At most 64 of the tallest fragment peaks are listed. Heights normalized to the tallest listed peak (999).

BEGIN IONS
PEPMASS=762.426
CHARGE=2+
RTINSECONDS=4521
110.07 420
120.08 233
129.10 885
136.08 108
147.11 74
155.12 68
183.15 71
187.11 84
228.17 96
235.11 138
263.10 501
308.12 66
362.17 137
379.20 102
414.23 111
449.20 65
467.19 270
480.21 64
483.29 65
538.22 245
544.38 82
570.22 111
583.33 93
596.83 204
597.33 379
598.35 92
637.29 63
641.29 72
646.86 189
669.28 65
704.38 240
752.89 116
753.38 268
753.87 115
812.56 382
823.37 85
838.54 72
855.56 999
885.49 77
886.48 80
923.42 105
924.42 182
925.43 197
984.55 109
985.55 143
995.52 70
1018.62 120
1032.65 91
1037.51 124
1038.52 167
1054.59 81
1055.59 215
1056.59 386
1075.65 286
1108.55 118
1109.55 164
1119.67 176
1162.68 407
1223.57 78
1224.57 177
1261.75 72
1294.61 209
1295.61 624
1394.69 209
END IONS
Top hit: FDVSGYPTIK(carb)ILK 90%
Mods: carbamylation on K10
Elemental formula: C72H114N16O20
Monoisotopic mass: 1522.8395 Da
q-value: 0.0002
Protein: Protein disulfide-isomerase A4 (PDIA4, P13667)
Protein's organism: Homo sapiens
Stretches of unproven order: F1-D2, P7-I9, K10-L12
Fragment assignments: immonium F (120.08), y1-H2O (129.10), immonium Y (136.08), y1 (147.11), a2 (235.11), b2 (263.10), internal SGY (308.12), b3 (362.17), b4 (449.20), internal PTIK(carb) (483.29), y4 (544.38), a6 (641.29), b6 (669.28), y7-NH3 (838.54), y7 (855.56), y8 (1018.62), y9 (1075.65), y10 (1162.68), y11 (1261.75)

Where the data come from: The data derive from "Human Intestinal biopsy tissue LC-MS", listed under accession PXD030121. The sample was prepared from Homo sapiens. Conditions of this sample: material: colon biopsy tissue; clinical group: severe ulcerative colitis; treatment: none (no infliximab history). Proteolysis was carried out with trypsin. Fragmentation: HCD; instrument: Orbitrap Exploris 480.